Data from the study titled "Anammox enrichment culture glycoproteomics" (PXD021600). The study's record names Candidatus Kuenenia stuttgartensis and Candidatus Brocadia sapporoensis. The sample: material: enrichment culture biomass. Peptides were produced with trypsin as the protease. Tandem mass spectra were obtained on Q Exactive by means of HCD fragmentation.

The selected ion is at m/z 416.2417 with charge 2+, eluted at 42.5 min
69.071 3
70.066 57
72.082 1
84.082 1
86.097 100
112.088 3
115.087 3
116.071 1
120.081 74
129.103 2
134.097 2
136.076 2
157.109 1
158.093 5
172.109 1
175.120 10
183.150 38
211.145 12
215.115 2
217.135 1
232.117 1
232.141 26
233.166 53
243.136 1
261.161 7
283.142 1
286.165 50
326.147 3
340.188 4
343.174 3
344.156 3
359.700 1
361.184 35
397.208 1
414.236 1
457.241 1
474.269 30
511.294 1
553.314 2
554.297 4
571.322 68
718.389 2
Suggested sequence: IFPIEGR, almost certain
Mods: none; Molecular formula: C39H62N10O10; Precursor mass error: +4.6 ppm; Intensity explained: 96%; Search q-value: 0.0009; Observed mass: 830.469 Da; Residues whose order the peaks leave open: none
What each peak is: 70.066 = immonium P, 86.097 = immonium L/I, 112.088 = immonium R-NH3, 120.081 = immonium F, 157.109 = y1-H2O, 158.093 = y1-NH3, 175.120 = y1, 183.150 = int. PI-CO, 211.145 = int. PI, 215.115 = y2-NH3, 232.141 = y2, 233.166 = a2, 243.136 = int. IE, 261.161 = b2, 286.165 = y5++, 340.188 = int. PIE, 343.174 = y3-H2O, 344.156 = y3-NH3, 359.700 = y6++, 361.184 = y3, 397.208 = int. PIEG, 457.241 = y4-NH3, 474.269 = y4, 553.314 = y5-H2O, 554.297 = y5-NH3, 571.322 = y5, 718.389 = y6